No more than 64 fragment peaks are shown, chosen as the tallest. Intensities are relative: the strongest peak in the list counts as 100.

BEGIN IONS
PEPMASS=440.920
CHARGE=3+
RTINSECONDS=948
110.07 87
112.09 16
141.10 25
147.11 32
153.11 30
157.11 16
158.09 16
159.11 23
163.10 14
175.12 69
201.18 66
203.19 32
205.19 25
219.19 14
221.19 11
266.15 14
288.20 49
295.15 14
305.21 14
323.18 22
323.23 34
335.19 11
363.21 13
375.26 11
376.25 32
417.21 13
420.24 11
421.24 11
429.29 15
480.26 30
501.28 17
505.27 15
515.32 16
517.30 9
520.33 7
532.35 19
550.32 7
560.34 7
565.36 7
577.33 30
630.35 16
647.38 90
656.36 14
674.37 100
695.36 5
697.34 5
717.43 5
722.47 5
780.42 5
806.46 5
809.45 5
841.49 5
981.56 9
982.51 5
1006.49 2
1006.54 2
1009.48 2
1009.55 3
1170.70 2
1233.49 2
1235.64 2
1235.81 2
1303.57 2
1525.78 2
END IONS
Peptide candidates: {"(itraq8)-ARDPPPAHR": "near certain, 99%"}
Monoisotopic mass: 1319.7365 Da
Matched intensity: 44%
From protein: Mitochondrial carrier homolog 1 (MTCH1, Q9NZJ7)
Protein positions: 40-48
Organism: Homo sapiens
Order not shown by the fragments: P6-H8
Explained peaks: 110.07 Imm-H, 175.12 y1, 295.15 y2-NH3, 305.21 intact tag, 376.25 b1, 421.24 b5++, 480.26 y4, 515.32 b2-NH3, 532.35 b2, 577.33 y5, 630.35 b3-NH3, 647.38 b3, 674.37 y6, 841.49 b5

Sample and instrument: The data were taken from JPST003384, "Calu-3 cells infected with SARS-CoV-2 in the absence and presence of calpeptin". Taxonomy: Homo sapiens. Conditions of this sample: strain: Calu-3; material: cells. Proteolytic enzyme: trypsin. MS used: TripleTOF 5600.